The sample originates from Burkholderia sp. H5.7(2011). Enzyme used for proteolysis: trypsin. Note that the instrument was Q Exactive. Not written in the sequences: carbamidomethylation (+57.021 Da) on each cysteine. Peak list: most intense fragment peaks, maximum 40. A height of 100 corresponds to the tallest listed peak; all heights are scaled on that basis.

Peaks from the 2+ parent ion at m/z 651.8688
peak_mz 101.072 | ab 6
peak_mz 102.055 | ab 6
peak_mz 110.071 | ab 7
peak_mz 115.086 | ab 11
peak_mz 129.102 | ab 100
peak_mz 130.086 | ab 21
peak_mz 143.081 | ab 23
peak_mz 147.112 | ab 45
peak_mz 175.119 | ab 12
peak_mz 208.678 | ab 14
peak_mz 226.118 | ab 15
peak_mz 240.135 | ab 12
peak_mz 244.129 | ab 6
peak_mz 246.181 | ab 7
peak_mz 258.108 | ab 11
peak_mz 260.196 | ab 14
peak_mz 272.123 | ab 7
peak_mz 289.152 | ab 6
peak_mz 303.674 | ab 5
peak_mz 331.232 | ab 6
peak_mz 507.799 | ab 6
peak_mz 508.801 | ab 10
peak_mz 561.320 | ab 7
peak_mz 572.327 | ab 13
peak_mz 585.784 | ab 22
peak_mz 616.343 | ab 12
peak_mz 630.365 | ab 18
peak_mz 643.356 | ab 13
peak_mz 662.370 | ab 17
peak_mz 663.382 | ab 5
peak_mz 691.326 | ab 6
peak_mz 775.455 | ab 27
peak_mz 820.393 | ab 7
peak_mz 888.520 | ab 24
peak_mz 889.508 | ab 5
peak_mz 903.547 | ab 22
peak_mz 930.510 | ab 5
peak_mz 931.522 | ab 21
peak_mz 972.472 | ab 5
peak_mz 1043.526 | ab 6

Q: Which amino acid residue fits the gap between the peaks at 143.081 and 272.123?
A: The gap equals 129.042 and corresponds to glutamate (E), which has a residue mass of 129.043.

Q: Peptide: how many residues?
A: Its length is 12 residues.

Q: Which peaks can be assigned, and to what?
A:
  147.112 y1
  260.196 y2
  331.232 y3
  561.320 y5
  662.370 y6
  775.455 y7
  903.547 y8
  616.343 y11++
  143.081 b2
  272.123 b3
  1043.526 b10
  129.102 y1-H2O
  130.086 y1-NH3
  507.799 y9-NH3++
  115.086 a2
  244.129 a3
  643.356 parent-NH3++
  258.108 int. EQ
  101.072 imm Q
  102.055 imm E

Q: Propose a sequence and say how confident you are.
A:
1. AAEQKLTTEAIK (99%)

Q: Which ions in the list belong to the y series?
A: y1, y2, y3, y5, y6, y7, y8 and y11.

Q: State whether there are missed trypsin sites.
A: 1 (after K5).

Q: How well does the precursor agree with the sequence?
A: The error is +3.0 ppm relative to the theoretical m/z of 651.8668.